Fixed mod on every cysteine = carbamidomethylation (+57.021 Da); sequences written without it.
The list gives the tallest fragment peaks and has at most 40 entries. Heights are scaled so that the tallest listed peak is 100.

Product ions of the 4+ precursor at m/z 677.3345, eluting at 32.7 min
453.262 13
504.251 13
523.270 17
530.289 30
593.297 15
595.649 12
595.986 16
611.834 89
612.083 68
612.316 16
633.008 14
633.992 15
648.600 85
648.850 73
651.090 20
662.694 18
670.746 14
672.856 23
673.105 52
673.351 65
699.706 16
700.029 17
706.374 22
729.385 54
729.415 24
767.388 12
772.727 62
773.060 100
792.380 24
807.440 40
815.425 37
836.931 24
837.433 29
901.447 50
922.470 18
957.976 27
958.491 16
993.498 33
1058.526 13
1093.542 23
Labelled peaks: 807.440 -> y6 | 922.470 -> y7 +D | 530.289 -> y8^2 +H | 836.931 -> y13^2 | 901.447 -> y14^2 +E | 957.976 -> y15^2 +L | 993.498 -> y16^2 +A | 662.694 -> y16^3 | 772.727 -> y19^3 +MAQ | 815.425 -> y20^3 +K | 593.297 -> b5 | 792.380 -> b7 +QA | 595.649 -> b15^3 | 633.992 -> b16^3 +D | 504.251 -> b4-H2O | 672.856 -> precursor-H2O^4 | 673.105 -> precursor-NH3^4 | 595.986 -> b15^3+i | 673.351 -> precursor-NH3^4+i | 773.060 -> y19^3+i | 837.433 -> y13^2+i | 958.491 -> y15^2+i
Putative IDs:
  DFKMAQALEELRSQHDEQVRLY	90%
Mods: none
Chemical formula: C117H184N34O38S
Error: -5.3 ppm
Share of listed intensity explained: 55%
Bond coverage: 10 of 21
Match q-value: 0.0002
Organism: Homo sapiens
Neutral mass: 2705.309 Da

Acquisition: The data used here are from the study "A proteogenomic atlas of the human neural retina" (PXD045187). The biological source of the sample is Homo sapiens. Proteogenomic atlas of the healthy human neural retina, combining long-read RNA sequencing, whole-genome sequencing and shotgun proteomics to find novel transcript and protein isoforms. Neural retina from three donors without visual impairment was digested with several proteases to maximise coverage and searched against a custom database of predicted novel open reading frames. Experimental condition: material: neural retina; clinical group: healthy (no visual impairment). The sample was digested using chymotrypsin. Analysis was carried out on timsTOF Pro 2.